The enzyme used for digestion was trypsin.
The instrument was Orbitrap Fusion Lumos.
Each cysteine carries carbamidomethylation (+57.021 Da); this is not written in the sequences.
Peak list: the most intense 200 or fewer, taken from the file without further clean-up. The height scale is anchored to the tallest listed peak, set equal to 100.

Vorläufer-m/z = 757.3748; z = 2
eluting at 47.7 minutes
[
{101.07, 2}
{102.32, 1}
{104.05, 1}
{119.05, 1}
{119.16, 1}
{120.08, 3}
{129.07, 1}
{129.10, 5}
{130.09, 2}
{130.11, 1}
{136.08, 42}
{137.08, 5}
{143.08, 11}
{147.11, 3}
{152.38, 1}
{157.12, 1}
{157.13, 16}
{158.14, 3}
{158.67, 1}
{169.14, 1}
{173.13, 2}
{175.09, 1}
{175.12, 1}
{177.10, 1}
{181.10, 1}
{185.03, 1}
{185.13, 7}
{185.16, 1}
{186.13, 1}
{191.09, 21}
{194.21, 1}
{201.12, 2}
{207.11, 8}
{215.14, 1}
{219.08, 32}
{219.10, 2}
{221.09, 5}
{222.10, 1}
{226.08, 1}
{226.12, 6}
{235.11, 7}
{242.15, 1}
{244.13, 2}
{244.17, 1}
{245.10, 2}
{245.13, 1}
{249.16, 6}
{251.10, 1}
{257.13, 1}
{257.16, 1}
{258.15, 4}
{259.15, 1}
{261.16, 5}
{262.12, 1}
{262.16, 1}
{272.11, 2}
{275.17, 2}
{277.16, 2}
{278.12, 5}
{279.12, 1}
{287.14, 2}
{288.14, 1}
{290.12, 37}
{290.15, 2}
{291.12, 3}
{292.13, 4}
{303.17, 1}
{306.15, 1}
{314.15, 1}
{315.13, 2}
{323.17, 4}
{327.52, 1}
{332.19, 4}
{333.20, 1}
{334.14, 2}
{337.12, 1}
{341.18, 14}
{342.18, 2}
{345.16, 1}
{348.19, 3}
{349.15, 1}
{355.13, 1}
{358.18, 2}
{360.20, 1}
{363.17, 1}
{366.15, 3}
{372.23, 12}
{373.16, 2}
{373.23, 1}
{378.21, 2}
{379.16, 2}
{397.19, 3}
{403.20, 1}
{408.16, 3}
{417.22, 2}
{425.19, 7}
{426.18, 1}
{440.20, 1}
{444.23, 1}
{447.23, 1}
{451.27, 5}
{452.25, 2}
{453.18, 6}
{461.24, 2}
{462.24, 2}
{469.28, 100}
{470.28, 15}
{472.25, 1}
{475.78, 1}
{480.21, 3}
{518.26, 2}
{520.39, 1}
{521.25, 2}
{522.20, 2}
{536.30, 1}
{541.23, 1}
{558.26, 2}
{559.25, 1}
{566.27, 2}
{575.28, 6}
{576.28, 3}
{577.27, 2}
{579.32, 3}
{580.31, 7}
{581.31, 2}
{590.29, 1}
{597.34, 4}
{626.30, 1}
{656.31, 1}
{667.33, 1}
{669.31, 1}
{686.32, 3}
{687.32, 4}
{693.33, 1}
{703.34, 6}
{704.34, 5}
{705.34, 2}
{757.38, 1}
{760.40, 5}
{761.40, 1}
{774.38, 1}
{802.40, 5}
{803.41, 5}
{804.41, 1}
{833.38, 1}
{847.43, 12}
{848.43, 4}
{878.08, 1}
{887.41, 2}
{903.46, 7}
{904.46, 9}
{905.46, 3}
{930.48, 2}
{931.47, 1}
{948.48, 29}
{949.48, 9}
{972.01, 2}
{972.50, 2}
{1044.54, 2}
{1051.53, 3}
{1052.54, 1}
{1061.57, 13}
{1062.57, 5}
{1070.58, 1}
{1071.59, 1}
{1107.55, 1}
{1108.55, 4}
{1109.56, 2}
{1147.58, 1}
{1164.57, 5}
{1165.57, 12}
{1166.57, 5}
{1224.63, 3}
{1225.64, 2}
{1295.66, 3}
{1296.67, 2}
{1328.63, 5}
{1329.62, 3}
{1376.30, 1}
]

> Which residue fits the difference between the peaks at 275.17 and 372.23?
Subtraction gives 97.06, which matches the residue mass of proline (P) (97.05).

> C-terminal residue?
It is lysine (K).

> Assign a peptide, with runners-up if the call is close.
SMAYLTSYQPPQK, probability 0.99

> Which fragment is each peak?
y1 = 147.11, y2 = 275.17, y3 = 372.23, y4 = 469.28, y5 = 597.34, y6 = 760.40, y7 = 847.43, y8 = 948.48, y9 = 1061.57, y10 = 1224.63, y11 = 1295.66, b2 = 219.08, b3 = 290.12, b4 = 453.18, b5 = 566.27, y1-H2O = 129.10, y1-NH3 = 130.09, y2-H2O = 257.16, y2-NH3 = 258.15, y4-H2O = 451.27, y4-NH3 = 452.25, y5-NH3 = 580.31, y8-H2O = 930.48, y9-NH3 = 1044.54, b3-H2O = 272.11, a2 = 191.09, a3 = 262.12, a4 = 425.19, prec(2+) = 757.38, AY-CO internal = 207.11, LT internal = 215.14, QP internal = 226.12, AY internal = 235.11, YL-CO internal = 249.16, SY internal = 251.10, YL internal = 277.16, YQ internal = 292.13, QPP internal = 323.17, AYL internal = 348.19, MAY internal = 366.15, YLT internal = 378.21, SYQ internal = 379.16, TSYQ internal = 480.21, imm. Q = 101.07, imm. M = 104.05, imm. Y = 136.08, y1-H2O M+1 = 130.11, imm. Y M+1 = 137.08, y2-NH3 M+1 = 259.15, b3 M+1 = 291.12, y3 M+1 = 373.23, y4 M+1 = 470.28, y5-NH3 M+1 = 581.31, y6 M+1 = 761.40, y7 M+1 = 848.43, y8 M+1 = 949.48, y9 M+1 = 1062.57, y10 M+1 = 1225.64, y11 M+1 = 1296.67

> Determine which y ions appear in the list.
y1, y2, y3, y4, y5, y6, y7, y8, y9, y10 and y11.

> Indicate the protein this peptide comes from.
Inter-alpha-trypsin inhibitor heavy chain H3 (ITIH3, A0A6J2CIA4), residues 631 to 643.